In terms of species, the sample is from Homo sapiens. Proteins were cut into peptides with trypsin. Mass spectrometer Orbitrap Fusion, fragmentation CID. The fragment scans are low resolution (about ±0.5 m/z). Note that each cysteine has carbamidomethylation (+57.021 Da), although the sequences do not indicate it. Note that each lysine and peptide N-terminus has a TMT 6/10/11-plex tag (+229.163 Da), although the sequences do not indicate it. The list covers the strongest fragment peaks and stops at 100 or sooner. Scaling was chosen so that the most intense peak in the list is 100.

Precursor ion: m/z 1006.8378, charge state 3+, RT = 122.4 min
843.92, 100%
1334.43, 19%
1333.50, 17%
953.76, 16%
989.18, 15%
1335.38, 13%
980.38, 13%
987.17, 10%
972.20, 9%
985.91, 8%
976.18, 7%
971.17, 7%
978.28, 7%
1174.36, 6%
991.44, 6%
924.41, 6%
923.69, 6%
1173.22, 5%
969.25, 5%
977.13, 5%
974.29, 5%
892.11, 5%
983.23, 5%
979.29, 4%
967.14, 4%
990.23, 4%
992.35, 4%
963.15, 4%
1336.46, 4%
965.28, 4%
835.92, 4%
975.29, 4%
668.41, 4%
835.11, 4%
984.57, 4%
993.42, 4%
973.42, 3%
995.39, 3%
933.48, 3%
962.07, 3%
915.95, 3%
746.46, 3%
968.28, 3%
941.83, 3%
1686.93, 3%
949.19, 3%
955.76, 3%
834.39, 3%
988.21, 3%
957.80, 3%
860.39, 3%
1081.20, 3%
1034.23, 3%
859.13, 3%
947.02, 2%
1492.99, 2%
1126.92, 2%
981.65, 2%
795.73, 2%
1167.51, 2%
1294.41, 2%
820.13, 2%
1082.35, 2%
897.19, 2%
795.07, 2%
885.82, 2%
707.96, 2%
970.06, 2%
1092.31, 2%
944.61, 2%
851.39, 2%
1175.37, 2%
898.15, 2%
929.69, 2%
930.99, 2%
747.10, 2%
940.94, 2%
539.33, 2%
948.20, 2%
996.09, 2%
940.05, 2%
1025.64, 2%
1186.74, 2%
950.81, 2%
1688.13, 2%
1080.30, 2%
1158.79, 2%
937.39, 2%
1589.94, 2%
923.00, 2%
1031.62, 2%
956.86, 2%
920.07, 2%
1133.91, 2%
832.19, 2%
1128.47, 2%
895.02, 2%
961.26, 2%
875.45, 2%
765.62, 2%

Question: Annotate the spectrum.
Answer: 843.92 (y13++), 859.13 (b5), 987.17 (b6), 988.21 (b6 isotope), 1173.22 (b8), 1333.50 (b9)

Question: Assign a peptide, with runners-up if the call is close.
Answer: LCENLQGECPPPPSELNSVEYK [almost certain, 99%]

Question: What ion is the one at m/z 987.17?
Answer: The identity of the m/z 987.17 peak is b6: the first 6 residues (LCENLQ), charge 1+.

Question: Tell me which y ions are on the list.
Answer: y13.

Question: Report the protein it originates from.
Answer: Pappalysin-2 (PAPPA2, Q9BXP8), residues 1645 to 1666.

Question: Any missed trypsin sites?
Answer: No missed sites.